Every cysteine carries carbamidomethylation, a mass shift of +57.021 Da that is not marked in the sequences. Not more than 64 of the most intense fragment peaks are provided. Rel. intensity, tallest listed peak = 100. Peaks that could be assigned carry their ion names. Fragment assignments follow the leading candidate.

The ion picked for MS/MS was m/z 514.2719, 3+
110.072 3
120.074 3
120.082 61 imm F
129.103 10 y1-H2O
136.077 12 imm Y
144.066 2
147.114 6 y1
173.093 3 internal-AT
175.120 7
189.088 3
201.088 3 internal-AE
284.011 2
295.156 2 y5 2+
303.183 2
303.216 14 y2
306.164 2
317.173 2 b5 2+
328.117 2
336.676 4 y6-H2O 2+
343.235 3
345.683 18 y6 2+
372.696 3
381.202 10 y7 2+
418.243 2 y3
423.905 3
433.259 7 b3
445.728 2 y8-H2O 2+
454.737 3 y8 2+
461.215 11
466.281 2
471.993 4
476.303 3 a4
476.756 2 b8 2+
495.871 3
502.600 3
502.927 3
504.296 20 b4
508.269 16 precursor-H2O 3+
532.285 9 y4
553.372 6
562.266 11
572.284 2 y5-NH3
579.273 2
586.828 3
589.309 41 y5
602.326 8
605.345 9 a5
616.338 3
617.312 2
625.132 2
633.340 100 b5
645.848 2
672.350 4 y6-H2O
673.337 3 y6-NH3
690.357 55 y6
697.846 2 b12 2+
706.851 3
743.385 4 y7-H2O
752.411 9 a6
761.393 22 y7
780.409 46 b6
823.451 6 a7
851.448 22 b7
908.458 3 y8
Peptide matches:
1) RYLAEFATGNDRK (0.99)
Mods: none
Molecular formula: C67H105N21O21
Source protein: 14-3-3 protein epsilon (YWHAE, P62258)
Position in protein: 130-142
Protein's organism: Homo sapiens
Stretches of unproven order: R1-L3

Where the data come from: Origin (species): Homo sapiens. The experiment used HCD for fragmentation.